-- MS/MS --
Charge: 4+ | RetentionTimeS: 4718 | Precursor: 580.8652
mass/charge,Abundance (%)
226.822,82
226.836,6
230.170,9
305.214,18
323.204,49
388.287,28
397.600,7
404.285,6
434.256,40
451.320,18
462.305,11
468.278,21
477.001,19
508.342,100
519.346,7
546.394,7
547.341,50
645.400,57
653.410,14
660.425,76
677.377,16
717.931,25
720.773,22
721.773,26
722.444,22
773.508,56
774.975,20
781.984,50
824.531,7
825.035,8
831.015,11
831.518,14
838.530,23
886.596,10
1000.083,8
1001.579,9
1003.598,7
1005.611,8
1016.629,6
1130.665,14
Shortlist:
- [TMTpro]-EILLLEDK[TMTpro]IHGK[TMTpro], 0.99
PTMs: a TMTpro tag on the N-terminus, a TMTpro tag on K8 and a TMTpro tag on K12
Formula: C88[13C]21H185N19[15N]6O28
Explained intensity: 67%
Bonds covered: 11 of 11
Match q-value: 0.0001
Source protein: tRNA 2-selenouridine synthase (selU, Q6MK43)
Protein's organism: Bdellovibrio bacteriovorus
Order not shown by the fragments: none
Peak assignments:
tag ion: 305.214
y3++: 323.204
y5+++: 397.600
b1: 434.256
y1: 451.320
y2: 508.342
a2: 519.346
internal K[TMTpro]I: 546.394
b2: 547.341
y3: 645.400
y6++: 653.410
b3: 660.425
internal EDK[TMTpro]: 677.377
y7++: 717.931
b4: 773.508
b8++: 781.984
y9++: 831.015
y9++ isotope: 831.518
b9++: 838.530
b5: 886.596
b7: 1130.665

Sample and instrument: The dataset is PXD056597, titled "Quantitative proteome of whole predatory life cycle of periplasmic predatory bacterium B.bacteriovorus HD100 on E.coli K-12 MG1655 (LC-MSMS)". Sample origin: Bdellovibrio bacteriovorus HD100. The proteins underwent trypsin digestion. Mass spectrometer used: Orbitrap Fusion Lumos.